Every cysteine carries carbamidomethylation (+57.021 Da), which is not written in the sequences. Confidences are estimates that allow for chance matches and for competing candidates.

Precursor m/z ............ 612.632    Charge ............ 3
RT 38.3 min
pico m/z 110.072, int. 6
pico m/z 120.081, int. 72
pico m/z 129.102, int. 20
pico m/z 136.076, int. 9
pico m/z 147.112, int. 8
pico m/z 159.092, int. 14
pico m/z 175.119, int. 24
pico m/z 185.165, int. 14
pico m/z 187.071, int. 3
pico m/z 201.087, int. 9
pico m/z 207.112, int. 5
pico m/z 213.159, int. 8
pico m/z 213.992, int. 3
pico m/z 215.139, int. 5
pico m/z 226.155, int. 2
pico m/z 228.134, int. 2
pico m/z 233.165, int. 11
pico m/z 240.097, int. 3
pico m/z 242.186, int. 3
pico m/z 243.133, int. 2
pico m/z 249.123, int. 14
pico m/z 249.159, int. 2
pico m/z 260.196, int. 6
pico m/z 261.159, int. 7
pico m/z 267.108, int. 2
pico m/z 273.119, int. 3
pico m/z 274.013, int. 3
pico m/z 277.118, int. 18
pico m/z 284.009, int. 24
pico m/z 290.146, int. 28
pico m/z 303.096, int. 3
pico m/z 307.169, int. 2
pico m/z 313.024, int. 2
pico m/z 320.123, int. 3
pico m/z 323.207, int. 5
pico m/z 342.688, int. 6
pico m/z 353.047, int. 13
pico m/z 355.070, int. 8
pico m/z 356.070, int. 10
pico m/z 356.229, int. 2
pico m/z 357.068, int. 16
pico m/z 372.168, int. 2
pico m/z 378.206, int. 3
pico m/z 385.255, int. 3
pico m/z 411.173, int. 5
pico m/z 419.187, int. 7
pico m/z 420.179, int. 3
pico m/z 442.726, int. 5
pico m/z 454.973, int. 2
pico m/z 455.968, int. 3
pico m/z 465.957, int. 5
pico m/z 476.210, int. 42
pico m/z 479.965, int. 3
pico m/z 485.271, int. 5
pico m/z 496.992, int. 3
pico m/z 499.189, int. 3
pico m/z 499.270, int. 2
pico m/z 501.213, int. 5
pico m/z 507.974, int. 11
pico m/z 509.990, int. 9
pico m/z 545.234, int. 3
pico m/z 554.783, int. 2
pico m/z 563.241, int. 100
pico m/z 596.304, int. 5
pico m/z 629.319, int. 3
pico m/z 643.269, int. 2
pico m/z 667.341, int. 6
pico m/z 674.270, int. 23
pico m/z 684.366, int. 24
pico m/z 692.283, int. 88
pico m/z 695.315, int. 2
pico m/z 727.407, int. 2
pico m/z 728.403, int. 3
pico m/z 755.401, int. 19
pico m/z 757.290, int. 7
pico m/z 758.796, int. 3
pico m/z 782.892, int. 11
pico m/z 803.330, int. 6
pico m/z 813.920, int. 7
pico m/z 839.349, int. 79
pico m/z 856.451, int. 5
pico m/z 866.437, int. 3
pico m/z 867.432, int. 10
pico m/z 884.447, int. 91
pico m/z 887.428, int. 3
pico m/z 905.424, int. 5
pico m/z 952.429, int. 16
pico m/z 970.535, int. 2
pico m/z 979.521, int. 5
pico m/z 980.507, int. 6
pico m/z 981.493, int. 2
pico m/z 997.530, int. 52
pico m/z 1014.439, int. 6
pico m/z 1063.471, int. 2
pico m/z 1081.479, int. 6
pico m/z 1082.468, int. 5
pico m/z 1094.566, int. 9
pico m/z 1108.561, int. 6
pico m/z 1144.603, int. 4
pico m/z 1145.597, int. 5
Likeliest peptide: KLNEQAAELFESGEDR
Match confidence: firm, 99%
Mods: none
Formula: C77H122N22O30
Bonds covered: 14 of 15
Protein: Ubiquitin carboxyl-terminal hydrolase 25 (USP25, Q9UHP3)
Location: 934-949
Protein's organism: Homo sapiens
Neutral mass: 1834.874 Da
Assigned peaks:
120.081  imm. F
175.119  y1
187.071  internal GE
201.087  internal AE
215.139  internal EL-CO
228.134  internal LN
233.165  internal LF-CO
242.186  b2
243.133  internal EL
249.123  internal FE-CO
261.159  internal LF
273.119  y2-NH3
277.118  internal FE
290.146  y2
307.169  b5 2+
342.688  b6 2+
356.229  b3
378.206  b7 2+
411.173  y7-H2O 2+
419.187  y3
420.179  y7 2+
442.726  b8 2+
476.210  y4
485.271  b4
499.270  b9 2+
545.234  y5-H2O
563.241  y5
596.304  b5-NH3
667.341  b6-NH3
674.270  y6-H2O
684.366  b6
692.283  y6
727.407  a7
755.401  b7
839.349  y7
856.451  a8
866.437  b8-H2O
884.447  b8
952.429  y8
979.521  b9-H2O
980.507  b9-NH3
997.530  b9
1063.471  y9-H2O
1081.479  y9
1144.603  b10
1145.597  b10 isotope

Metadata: organism=Homo sapiens. Precursor fragmentation: HCD.